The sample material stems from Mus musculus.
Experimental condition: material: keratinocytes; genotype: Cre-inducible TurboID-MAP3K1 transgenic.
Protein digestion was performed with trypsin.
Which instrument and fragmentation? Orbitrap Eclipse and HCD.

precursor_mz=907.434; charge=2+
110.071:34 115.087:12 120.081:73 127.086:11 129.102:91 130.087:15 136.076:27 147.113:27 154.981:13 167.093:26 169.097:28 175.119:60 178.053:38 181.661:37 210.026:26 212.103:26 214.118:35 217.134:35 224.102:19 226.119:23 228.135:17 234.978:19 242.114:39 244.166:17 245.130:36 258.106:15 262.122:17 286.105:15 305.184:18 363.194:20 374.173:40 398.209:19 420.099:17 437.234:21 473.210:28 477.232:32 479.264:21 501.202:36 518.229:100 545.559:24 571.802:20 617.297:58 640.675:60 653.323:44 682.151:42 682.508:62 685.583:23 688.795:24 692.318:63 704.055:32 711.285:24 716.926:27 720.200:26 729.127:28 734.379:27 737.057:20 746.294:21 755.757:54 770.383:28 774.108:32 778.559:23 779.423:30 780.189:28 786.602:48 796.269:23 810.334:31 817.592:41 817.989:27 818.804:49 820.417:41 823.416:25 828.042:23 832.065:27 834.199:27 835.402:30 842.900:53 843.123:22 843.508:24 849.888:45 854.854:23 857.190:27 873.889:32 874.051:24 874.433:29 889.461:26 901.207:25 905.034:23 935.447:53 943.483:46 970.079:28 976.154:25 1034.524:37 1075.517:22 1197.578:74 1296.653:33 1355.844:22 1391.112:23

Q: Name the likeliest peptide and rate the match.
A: [Carbamidomethyl]-SPFEVYVDKSQGDASK (85%); or other (15%)

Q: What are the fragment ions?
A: 518.229 = b_4 | 129.102 = y_1-H2O | 1197.578 = y_11 | 120.081 = imm F | 692.318 = y_7 | 617.297 = b_5 | 935.447 = y_9 | 820.417 = y_8 | 374.173 = int. PFE | 242.114 = b_2 | 1034.524 = y_10 | 214.118 = a_2 | 1296.653 = y_12 | 477.232 = y_5 | 835.402 = y_15++ | 136.076 = imm Y | 147.113 = y_1 | 224.102 = b_2-H2O | 305.184 = y_3 | 130.087 = y_1-NH3

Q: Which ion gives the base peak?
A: Ion b_4 is the peak at m/z 518.229: the first 4 residues (SPFE), charge 1+.

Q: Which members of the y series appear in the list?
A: y1, y3, y5, y7, y8, y9, y10, y11, y12 and y15.